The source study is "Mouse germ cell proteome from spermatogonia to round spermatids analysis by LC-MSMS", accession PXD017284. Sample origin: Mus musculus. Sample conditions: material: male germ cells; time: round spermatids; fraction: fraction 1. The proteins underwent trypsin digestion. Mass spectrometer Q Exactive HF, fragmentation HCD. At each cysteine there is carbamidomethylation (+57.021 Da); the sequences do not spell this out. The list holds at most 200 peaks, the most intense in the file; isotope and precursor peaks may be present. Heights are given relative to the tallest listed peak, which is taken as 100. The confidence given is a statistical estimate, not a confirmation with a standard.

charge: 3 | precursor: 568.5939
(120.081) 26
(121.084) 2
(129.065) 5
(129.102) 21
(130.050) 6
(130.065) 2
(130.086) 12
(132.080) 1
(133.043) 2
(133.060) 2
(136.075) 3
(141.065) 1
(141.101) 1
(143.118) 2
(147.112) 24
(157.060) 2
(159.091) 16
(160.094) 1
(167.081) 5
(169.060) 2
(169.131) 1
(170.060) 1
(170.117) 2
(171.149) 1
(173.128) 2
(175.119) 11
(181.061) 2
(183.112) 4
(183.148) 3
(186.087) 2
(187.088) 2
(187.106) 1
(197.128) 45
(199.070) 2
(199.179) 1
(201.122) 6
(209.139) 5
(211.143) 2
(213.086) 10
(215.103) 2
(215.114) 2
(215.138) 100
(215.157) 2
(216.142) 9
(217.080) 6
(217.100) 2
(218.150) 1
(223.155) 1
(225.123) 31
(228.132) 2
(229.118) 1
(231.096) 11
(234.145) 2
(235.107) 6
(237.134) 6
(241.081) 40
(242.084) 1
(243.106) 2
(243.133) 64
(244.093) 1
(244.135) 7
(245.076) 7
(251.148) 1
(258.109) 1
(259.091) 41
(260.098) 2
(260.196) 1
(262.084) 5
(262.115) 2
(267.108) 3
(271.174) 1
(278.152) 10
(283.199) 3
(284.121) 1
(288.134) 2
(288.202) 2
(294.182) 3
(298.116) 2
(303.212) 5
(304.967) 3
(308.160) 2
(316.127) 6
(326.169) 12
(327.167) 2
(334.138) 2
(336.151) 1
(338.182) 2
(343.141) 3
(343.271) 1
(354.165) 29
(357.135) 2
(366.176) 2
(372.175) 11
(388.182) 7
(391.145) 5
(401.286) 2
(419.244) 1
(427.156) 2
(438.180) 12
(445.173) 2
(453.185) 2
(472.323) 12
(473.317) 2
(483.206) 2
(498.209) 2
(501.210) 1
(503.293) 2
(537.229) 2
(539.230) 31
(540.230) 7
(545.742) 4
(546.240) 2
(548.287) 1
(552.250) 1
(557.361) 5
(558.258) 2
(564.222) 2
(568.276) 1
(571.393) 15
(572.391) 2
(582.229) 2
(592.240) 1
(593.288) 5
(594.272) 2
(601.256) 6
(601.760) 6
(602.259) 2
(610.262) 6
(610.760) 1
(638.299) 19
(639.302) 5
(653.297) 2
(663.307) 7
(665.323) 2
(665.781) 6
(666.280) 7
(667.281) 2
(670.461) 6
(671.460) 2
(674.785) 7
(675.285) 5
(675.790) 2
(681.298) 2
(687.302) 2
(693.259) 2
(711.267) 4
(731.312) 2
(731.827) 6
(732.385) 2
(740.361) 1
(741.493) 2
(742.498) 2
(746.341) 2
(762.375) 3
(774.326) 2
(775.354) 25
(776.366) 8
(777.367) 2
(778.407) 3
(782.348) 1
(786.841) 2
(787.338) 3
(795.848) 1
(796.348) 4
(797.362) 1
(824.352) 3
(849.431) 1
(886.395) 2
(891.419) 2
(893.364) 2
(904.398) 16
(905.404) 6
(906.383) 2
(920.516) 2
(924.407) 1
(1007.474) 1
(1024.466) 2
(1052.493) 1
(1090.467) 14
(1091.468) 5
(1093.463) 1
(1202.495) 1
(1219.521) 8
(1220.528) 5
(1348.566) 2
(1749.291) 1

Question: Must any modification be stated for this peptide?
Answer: Nope.

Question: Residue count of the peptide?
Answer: A total of 13 residues.

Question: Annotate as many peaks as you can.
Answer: 147.112 y1 +K, 278.152 y2 +M, 438.180 y3 +C, 539.230 y4 +T, 638.299 y5 +V, 775.354 y6 +H, 388.182 y6^2, 904.398 y7 +E, 1090.467 y8 +W, 545.742 y8^2, 1219.521 y9 +E, 610.262 y9^2, 1348.566 y10 +E, 674.785 y10^2, 795.848 y12^2 +EL, 243.133 b2 +IE, 129.102 y1-H2O, 130.086 y1-NH3, 886.395 y7-H2O, 537.229 y8-NH3^2, 1202.495 y9-NH3, 601.256 y9-H2O^2, 665.781 y10-H2O^2, 786.841 y12-H2O^2, 787.338 y12-NH3^2, 225.123 b2-H2O, 215.138 a2, 173.128 internal-VT-CO, 183.112 internal-VT-H2O, 201.122 internal-VT, 209.139 internal-HV-CO, 231.096 internal-EE-CO, 237.134 internal-HV, 241.081 internal-EE-H2O, 259.091 internal-EE, 262.084 internal-TC, 267.108 internal-EH, 288.134 internal-EW-CO, 298.116 internal-EW-H2O, 316.127 internal-EW, 338.182 internal-HVT, 354.165 internal-ELE-H2O, 366.176 internal-EHV, 372.175 internal-ELE, 427.156 internal-EEW-H2O, 445.173 internal-EEW, 453.185 internal-WEH, 498.209 internal-HVTC, 558.258 internal-LEEW, 582.229 internal-EWEH, 133.043 Imm-C(cam), 159.091 Imm-W, 160.094 Imm-W M+1, 216.142 a2 M+1, 242.084 internal-EE-H2O M+1, 244.135 b2 M+1, 540.230 y4 M+1, 546.240 y8^2 M+1, 601.760 y9-H2O^2 M+1, 602.259 y9-H2O^2 M+2, 610.760 y9^2 M+1, 639.302 y5 M+1, 666.280 y10-H2O^2 M+1, 675.285 y10^2 M+1, 675.790 y10^2 M+2, 905.404 y7 M+1, 1091.468 y8 M+1, 1220.528 y9 M+1

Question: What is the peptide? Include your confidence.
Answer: IELEEWEHVTCMK
ID confidence: high
Other contenders: -

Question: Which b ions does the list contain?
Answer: b2.

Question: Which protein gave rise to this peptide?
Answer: Cleavage and polyadenylation specificity factor subunit 1 (Cpsf1, Q9EPU4), residues 1090 to 1102.